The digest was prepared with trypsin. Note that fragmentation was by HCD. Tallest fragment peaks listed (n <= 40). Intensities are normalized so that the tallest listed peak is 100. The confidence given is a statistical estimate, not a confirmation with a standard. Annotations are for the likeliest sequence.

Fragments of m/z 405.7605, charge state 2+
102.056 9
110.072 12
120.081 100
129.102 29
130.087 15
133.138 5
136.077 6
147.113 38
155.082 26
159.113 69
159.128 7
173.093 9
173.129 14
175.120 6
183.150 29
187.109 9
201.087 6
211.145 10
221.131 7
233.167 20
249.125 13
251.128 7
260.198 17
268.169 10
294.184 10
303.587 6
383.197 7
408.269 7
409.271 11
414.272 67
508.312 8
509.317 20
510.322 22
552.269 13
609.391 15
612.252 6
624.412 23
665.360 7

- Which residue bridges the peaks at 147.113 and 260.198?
  Gap 113.085: leucine or isoleucine (L/I), residue mass 113.084.

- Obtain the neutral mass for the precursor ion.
  By the relation M = (m/z − 1.00728) × 2, M is 809.506 Da.

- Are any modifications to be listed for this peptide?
  No.

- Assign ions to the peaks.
  147.113: y1 +K, 260.198: y2 +I, 414.272: y4 +PG, 624.412: y6 +PI, 187.109: b2 +SV, 129.102: y1-H2O, 130.087: y1-NH3, 510.322: y5-NH3, 159.113: a2, 268.169: int IPG

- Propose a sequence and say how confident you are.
  SVPIPGIK, probability 95%

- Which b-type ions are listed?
  b2.

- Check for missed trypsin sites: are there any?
  It has none.